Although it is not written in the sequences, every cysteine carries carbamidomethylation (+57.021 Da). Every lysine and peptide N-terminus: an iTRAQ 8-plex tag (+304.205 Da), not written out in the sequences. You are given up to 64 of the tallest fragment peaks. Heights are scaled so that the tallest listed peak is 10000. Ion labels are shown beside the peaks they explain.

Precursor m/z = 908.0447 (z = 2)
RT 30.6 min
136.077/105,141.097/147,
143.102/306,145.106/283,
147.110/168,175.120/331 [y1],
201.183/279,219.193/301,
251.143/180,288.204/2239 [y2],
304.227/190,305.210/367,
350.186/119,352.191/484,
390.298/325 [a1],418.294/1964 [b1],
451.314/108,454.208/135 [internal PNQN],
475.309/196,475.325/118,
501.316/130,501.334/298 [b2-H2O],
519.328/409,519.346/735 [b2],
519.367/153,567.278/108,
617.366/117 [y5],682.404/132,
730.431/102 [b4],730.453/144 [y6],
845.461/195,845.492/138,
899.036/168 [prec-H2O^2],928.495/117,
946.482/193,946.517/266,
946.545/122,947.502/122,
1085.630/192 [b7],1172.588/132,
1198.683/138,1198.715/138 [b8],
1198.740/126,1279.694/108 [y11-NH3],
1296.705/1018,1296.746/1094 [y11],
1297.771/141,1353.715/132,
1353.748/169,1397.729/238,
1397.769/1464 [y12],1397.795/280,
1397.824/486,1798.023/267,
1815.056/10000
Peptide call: ITPNQNIILTDIR [near certain, 99%]
Monoisotopic mass: 1814.0569 Da | Mass error: +9.9 ppm | Share of listed intensity explained: 34% | Cleavages seen: 7 of 12 | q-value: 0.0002 | Protein match: Sulfite reductase [ferredoxin], chloroplastic (Ahy_B03g067018, A0A445A5G2) | Organism: Arachis hypogaea | Residues the ladder does not order: P3-N4, Q5-I7, L9-D11

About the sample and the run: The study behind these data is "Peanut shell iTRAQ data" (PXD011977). Sample origin: Arachis hypogaea. Conditions of this sample: run type: fraction series; material: shell; extract: high-pH reversed-phase peptide fraction; itraq channels: mixed treatment conditions. Cleaved with trypsin. Which instrument? TripleTOF 5600.